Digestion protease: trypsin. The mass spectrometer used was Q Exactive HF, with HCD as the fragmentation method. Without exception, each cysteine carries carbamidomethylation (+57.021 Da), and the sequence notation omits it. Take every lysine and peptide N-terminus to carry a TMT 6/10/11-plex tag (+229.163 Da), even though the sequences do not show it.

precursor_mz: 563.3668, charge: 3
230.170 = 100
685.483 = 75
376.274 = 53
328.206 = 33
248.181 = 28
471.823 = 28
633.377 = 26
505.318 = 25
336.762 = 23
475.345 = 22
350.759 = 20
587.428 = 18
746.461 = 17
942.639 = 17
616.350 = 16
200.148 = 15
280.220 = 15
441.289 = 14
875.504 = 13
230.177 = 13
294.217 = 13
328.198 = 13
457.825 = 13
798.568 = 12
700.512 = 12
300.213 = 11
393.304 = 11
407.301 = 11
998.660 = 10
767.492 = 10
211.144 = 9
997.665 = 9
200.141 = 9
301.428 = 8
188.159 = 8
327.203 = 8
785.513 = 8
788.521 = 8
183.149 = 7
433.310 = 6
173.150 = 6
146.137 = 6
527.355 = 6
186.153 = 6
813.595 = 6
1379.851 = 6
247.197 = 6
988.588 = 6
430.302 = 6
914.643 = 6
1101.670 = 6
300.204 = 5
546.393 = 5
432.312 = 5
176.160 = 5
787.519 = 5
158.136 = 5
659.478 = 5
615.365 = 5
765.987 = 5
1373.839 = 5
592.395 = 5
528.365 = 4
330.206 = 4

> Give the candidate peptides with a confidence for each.
KLIEIQEK [fairly high]

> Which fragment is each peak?
230.17: intact tag; 376.27: y1; 471.82: b4++; 633.38: y3; 505.32: y2; 350.76: b2++; 587.43: b1; 746.46: y4; 942.64: b4; 616.35: y3-NH3; 875.50: y5; 294.22: b1++; 700.51: b2; 407.30: b3++; 813.60: b3; 988.59: y6; 914.64: a4; 1101.67: y7; 615.37: y3-H2O; 592.40: b6++; 528.37: b5++